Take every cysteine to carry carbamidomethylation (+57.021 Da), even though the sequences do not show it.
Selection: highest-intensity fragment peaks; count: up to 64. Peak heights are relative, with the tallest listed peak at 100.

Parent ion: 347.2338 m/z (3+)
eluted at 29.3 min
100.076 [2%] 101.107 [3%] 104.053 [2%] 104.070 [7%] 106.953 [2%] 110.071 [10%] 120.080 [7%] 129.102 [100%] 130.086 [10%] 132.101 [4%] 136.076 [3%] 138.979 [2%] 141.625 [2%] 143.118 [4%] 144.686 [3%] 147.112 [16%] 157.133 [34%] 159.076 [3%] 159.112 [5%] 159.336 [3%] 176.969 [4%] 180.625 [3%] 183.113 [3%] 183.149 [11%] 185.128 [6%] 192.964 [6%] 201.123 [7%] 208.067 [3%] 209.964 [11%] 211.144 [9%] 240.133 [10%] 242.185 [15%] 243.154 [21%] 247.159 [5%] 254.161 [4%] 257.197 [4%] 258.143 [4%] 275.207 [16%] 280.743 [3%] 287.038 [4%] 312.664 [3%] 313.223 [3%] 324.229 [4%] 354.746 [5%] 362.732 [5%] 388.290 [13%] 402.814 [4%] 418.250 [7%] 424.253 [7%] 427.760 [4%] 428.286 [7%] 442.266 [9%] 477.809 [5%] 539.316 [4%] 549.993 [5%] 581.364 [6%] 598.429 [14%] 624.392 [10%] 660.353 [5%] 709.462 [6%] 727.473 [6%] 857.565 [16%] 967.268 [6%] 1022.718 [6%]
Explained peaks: y1+ = 147.11; y2+ = 275.21; y3+ = 388.29; y5+ = 598.43; y6+ = 727.47; y7++ = 428.29; b2+ = 185.13; b3+ = 313.22; b4+ = 442.27; b5+ = 539.32; y1-H2O+ = 129.10; y1-NH3+ = 130.09; y2-H2O+ = 257.20; y6-H2O+ = 709.46; b4-H2O+ = 424.25; a2+ = 157.13; internal PII = 324.23; Imm-K = 101.11
Assignment: ALKEPIIKK 99%
PTMs: none
Calculated mass: 1038.6801 Da
Precursor mass error: -0.5 ppm
Share of listed intensity explained: 50%
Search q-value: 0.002
Protein: Methylcrotonoyl-CoA carboxylase beta chain, mitochondrial (MCCC2, Q9HCC0)
Organism: Homo sapiens
Measured neutral mass: 1038.680 Da

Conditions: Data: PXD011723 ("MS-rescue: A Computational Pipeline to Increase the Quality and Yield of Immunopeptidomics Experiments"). Taxonomy: Homo sapiens. The experiment did not involve protease digestion of the sample. Instrument used: Orbitrap Fusion Lumos.